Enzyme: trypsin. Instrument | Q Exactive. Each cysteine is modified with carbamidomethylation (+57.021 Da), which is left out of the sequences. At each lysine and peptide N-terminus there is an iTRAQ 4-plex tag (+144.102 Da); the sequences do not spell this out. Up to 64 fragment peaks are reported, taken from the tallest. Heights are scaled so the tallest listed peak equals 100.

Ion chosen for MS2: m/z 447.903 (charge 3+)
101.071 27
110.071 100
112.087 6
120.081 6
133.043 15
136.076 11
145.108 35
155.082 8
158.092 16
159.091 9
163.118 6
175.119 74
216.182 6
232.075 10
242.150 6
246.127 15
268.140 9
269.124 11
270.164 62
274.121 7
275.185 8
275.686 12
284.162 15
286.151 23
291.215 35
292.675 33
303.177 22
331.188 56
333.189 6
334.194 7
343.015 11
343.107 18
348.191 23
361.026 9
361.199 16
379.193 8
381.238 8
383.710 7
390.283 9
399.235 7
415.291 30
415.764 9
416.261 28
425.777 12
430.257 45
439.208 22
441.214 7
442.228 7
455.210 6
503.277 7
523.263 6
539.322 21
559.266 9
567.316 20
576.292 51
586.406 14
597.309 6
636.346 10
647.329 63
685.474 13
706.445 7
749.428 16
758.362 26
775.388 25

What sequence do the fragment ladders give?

The precursor has m/z 447.903 and charge 3+, which gives a neutral mass of 1340.687 Da.

y ions read from the C-terminal end; the starting point is water plus a proton (19.018):
y1 175.119: +156.101 = R
y2 303.177: +128.058 = Q
y3 416.261: +113.084 = L/I
y4 576.292: +160.031 = C(+57.02)
y5 647.329: +71.037 = A
y6 775.388: +128.059 = Q
Spacing between the final y ion and MH+: 566.31 = a gap of unknown composition

Series: b; read from: N-terminus; start: a proton (1.007):
b1 331.188: +330.181 = W with the terminal +144.10
b2 430.257: +99.069 = V
b3 567.316: +137.059 = H

Match = WVHQACLQR, mass (calc.) = 1340.689 Da. These steps cannot tell L from I.

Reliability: confident, 99%
Marked peaks:
175.119 y1
303.177 y2
416.261 y3
576.292 y4
647.329 y5
775.388 y6
331.188 b1
430.257 b2
567.316 b3
284.162 b3²⁺
348.191 b4²⁺
383.710 b5²⁺
158.092 y1-NH3
286.151 y2-NH3
399.235 y3-NH3
559.266 y4-NH3
758.362 y6-NH3
455.210 b6-NH3²⁺
539.322 a3
442.228 parent-NH3³⁺
232.075 internal AC
242.150 internal LQ
246.127 internal CL-CO
274.121 internal CL
101.071 imm(Q)
110.071 imm(H)
112.087 imm(R-NH3)
133.043 imm(C(cam))
159.091 imm(W)
145.108 tag ion